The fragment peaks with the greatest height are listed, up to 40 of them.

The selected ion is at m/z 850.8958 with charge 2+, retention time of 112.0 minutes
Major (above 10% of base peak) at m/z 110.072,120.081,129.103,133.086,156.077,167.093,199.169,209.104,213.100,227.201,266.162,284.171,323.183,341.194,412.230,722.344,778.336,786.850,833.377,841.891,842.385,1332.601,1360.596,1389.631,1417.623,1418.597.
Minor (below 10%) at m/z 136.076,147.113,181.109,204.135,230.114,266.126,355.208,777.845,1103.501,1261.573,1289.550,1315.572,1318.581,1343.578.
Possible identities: {"QEPDRNEC[+57.0215]FLAH[+57.0215]K": "uncertain"}
Precursor neutral mass: 1699.777 Da
Assigned peaks: 110.072 H immonium | 120.081 F immonium | 129.103 y1-H2O | 147.113 y1 | 230.114 a2 | 266.126 internal AH[+57.0215] | 323.183 y2-H2O | 341.194 y2 | 412.230 y3 | 722.344 y11++ | 777.845 b12++ | 841.891 precursor-H2O++ | 842.385 precursor-NH3++ | 1289.550 b10 | 1332.601 a11 | 1343.578 b11-NH3 | 1360.596 b11

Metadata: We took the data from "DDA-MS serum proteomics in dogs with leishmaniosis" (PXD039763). The biological source of the sample is Canis lupus familiaris. Conditions of this sample: material: serum; extract: SCX elution 100 mM NH4HCO3. Digestion enzyme: trypsin. The mass spectrometer was Q Exactive.